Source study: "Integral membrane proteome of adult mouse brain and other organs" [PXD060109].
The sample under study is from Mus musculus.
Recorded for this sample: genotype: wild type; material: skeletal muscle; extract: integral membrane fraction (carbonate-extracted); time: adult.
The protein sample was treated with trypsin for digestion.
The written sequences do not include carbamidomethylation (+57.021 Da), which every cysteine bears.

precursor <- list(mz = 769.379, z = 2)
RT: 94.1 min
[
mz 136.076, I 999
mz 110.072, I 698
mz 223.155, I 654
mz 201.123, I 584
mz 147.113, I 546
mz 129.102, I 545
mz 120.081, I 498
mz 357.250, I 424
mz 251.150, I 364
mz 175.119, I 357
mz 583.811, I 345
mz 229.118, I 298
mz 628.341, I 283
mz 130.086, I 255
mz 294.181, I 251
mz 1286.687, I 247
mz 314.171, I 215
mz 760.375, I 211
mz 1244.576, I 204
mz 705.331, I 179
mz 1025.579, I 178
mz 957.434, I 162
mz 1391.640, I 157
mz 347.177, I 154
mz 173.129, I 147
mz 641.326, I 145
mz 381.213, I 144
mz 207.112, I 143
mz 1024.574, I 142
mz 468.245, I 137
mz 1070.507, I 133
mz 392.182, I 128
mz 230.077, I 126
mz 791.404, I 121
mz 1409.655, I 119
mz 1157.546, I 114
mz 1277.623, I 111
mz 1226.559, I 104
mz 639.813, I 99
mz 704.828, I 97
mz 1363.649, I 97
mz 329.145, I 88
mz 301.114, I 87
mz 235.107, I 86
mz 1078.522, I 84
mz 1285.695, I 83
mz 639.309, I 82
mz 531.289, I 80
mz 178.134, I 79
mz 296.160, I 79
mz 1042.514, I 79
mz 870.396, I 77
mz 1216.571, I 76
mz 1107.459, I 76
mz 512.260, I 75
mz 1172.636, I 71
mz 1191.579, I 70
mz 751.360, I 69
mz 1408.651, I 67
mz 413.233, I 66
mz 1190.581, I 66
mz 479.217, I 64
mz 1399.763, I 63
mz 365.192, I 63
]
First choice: [+27.9949]-LDDERVNSLSSFK - leaning
Precursor neutral mass: 1536.743 Da
Annotated peaks:
[
mz 136.076, I 999, annotation ?
mz 110.072, I 698, annotation ?
mz 223.155, I 654, annotation ?
mz 201.123, I 584, annotation ?
mz 147.113, I 546, annotation y1+
mz 129.102, I 545, annotation y1-H2O+
mz 120.081, I 498, annotation Imm-F
mz 357.250, I 424, annotation ?
mz 251.150, I 364, annotation ?
mz 175.119, I 357, annotation ?
mz 583.811, I 345, annotation y10++
mz 229.118, I 298, annotation a2+
mz 628.341, I 283, annotation ?
mz 130.086, I 255, annotation y1-NH3+
mz 294.181, I 251, annotation y2+
mz 1286.687, I 247, annotation ?
mz 314.171, I 215, annotation ?
mz 760.375, I 211, annotation parent-H2O++
mz 1244.576, I 204, annotation b11+
mz 705.331, I 179, annotation ?
mz 1025.579, I 178, annotation ?
mz 957.434, I 162, annotation b8+
mz 1391.640, I 157, annotation b12+
mz 347.177, I 154, annotation ?
mz 173.129, I 147, annotation ?
mz 641.326, I 145, annotation y11++
mz 381.213, I 144, annotation y3+
mz 207.112, I 143, annotation ?
mz 1024.574, I 142, annotation ?
mz 468.245, I 137, annotation y4+
mz 1070.507, I 133, annotation b9+
mz 392.182, I 128, annotation ?
mz 230.077, I 126, annotation ?
mz 791.404, I 121, annotation ?
mz 1409.655, I 119, annotation ?
mz 1157.546, I 114, annotation b10+
mz 1277.623, I 111, annotation ?
mz 1226.559, I 104, annotation b11-H2O+
mz 639.813, I 99, annotation ?
mz 704.828, I 97, annotation ?
mz 1363.649, I 97, annotation a12+
mz 329.145, I 88, annotation ?
mz 301.114, I 87, annotation ?
mz 235.107, I 86, annotation ?
mz 1078.522, I 84, annotation ?
mz 1285.695, I 83, annotation ?
mz 639.309, I 82, annotation ?
mz 531.289, I 80, annotation ?
mz 178.134, I 79, annotation ?
mz 296.160, I 79, annotation ?
mz 1042.514, I 79, annotation a9+
mz 870.396, I 77, annotation b7+
mz 1216.571, I 76, annotation a11+
mz 1107.459, I 76, annotation ?
mz 512.260, I 75, annotation ?
mz 1172.636, I 71, annotation ?
mz 1191.579, I 70, annotation ?
mz 751.360, I 69, annotation ?
mz 1408.651, I 67, annotation ?
mz 413.233, I 66, annotation ?
mz 1190.581, I 66, annotation ?
mz 479.217, I 64, annotation b8++
mz 1399.763, I 63, annotation ?
mz 365.192, I 63, annotation ?
]